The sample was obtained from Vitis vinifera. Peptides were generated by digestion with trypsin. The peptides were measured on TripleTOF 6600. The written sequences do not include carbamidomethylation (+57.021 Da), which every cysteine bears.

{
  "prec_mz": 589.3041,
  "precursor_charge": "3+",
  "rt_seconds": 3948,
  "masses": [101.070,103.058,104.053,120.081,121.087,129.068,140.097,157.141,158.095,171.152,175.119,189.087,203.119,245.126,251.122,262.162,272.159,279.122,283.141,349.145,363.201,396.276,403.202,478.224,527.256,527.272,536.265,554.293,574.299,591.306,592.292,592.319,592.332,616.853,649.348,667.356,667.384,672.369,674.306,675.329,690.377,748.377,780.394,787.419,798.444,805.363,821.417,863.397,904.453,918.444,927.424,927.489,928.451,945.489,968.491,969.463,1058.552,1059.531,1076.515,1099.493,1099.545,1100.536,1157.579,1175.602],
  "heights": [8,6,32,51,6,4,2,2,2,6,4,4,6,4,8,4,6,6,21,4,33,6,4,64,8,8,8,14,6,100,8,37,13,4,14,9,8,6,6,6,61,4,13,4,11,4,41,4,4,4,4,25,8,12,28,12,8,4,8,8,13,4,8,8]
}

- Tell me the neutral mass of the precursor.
  1764.890 Da. Working: subtract the proton mass 1.00728 from the m/z, then multiply by 3.

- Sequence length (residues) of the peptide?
  16 amino acid residues.

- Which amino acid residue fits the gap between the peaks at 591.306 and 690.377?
  The gap equals 99.071 and corresponds to valine (V), which has a residue mass of 99.068.

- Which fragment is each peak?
  175.119 y1 +R | 363.201 y3 +TS | 478.224 y4 +D | 591.306 y5 +L | 690.377 y6 +V | 821.417 y7 +M | 968.491 y8 +F | 1099.545 y9 +M | 272.159 b3 +LGT | 554.293 b6 +PGQ | 667.384 b7 +L | 945.489 b9 +MF | 1076.515 b10 +M | 1175.602 b11 +V | 158.095 y1-17 | 245.126 y2-17 | 574.299 y5-17 | 672.369 y6-18 | 649.348 b7-18 | 780.394 b8-18 | 927.489 b9-18 | 928.451 b9-17 | 1157.579 b11-18 | 189.087 TS internal | 283.141 PGQ internal | 527.272 PGQLM internal | 101.070 immonium Q | 104.053 immonium M | 120.081 immonium F | 592.319 y5 iso1 | 1100.536 y9 iso1

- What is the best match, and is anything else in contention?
  LGTPGQLMFMVLDTSR (firm, 99%)

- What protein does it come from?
  Aspartyl protease AED3 (AED3_3, A0A438F7U8), residues 133 to 148; it is shared, with other genes numbering 2.

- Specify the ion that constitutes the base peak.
  m/z 591.306 corresponds to y5, i.e. the last 5 residues (LDTSR), charge 1+.

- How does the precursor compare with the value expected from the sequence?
  The calculated m/z is 589.3040, so the error is +0.1 ppm.

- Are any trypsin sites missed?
  No missed sites.